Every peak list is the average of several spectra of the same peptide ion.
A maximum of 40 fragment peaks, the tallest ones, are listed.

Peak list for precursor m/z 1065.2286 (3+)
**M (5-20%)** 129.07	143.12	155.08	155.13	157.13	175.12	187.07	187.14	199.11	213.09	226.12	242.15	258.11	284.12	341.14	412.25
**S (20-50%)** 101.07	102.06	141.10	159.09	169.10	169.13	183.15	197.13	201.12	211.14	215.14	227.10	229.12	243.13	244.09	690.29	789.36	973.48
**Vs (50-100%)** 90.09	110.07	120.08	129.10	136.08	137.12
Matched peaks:
- 101.07: imm. Q
- 110.07: imm. H
What it could be: {"NGVNQH[Acetyl]VLAILAADQQADLSQLASHIGGLR[Acetyl]": 0.60}

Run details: The sample comes from Escherichia coli. The spectra were recorded with HCD fragmentation.